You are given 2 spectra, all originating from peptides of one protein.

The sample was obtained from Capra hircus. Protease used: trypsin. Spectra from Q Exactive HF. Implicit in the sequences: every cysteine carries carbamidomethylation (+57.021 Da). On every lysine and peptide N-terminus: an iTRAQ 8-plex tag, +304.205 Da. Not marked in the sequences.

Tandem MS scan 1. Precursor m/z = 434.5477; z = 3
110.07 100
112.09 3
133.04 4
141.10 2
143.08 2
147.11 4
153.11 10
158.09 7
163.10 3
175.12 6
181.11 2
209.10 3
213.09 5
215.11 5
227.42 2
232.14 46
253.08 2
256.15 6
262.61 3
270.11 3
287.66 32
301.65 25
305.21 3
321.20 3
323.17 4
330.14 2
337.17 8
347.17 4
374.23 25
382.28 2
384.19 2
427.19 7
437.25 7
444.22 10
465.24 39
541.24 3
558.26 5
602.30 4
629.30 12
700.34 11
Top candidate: CHAANPN[+0.9840]GR
How sure: 0.99
Identified fragments: immonium H 110.07; immonium R-NH3 112.09; immonium C(cam) 133.04; int AA 143.08; y1-NH3 158.09; y1 175.12; int HA-CO 181.11; int HA 209.10; int PN[+0.9840] 213.09; y2-NH3 215.11; y2 232.14; b2++ 301.65; y3-NH3 330.14; b3++ 337.17; y3 347.17; y4-NH3 427.19; a1 437.25; y4 444.22; b1 465.24; y5-NH3 541.24; y5 558.26; b2 602.30; y6 629.30; y7 700.34

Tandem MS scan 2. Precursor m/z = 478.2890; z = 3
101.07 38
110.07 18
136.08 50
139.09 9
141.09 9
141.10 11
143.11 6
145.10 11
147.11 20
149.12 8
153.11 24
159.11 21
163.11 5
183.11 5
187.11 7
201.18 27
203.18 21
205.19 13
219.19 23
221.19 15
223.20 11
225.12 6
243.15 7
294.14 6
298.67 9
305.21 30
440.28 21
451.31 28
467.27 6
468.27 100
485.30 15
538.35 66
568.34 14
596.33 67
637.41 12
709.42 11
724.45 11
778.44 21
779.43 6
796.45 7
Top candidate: YQLSVSK
How sure: 0.99
Identified fragments: immonium Q 101.07; immonium Y 136.08; int SV 187.11; tag ion 305.21; a1 440.28; y1 451.31; b1 468.27; y2 538.35; a2 568.34; b2 596.33; y3 637.41; b3 709.42; y4 724.45; b4-H2O 778.44; b4-NH3 779.43; b4 796.45

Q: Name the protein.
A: Fibrinogen beta chain (FGB, A0A452ENA3).

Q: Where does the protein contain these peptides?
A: YQLSVSK (371-377), CHAANPNGR (440-448).

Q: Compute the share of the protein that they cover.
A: 3% of the protein: 16 of 494 residues.